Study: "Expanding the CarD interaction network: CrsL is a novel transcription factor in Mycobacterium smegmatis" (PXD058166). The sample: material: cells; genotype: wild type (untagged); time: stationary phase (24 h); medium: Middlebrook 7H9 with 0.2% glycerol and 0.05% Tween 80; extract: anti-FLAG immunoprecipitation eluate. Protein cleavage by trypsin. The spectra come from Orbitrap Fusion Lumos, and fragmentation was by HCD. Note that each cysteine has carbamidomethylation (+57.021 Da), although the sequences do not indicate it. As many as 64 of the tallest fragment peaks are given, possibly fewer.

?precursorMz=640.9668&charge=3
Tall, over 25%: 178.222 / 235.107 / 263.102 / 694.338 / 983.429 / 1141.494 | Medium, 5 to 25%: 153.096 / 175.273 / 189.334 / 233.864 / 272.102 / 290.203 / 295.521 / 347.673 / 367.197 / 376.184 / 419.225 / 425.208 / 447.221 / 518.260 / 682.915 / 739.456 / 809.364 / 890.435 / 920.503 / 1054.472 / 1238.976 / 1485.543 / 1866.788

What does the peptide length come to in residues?
Peptide length = 18 residues.

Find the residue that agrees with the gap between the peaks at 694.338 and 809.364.
Peak-to-peak difference 115.026; matches aspartate (D), residue mass 115.027.

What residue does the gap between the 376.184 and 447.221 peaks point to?
The difference is 71.037, which corresponds to alanine (A), residue mass 71.037.

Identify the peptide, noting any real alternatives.
DFLAAYVSASSDPETYGK (99%)

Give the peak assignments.
235.107 -> a2, 263.102 -> b2, 347.673 -> y6^2+, 367.197 -> y3, 376.184 -> b3, 419.225 -> a4, 447.221 -> b4, 518.260 -> b5, 694.338 -> y6, 809.364 -> y7, 983.429 -> y9, 1054.472 -> y10, 1141.494 -> y11

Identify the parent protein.
UPF0182 protein MSMEG_1959/MSMEI_1915 (MSMEG_1959, A0QTT7), residues 775 to 792.

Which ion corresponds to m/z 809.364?
For m/z 809.364, the assignment is y7: the last 7 residues (DPETYGK), charge 1+.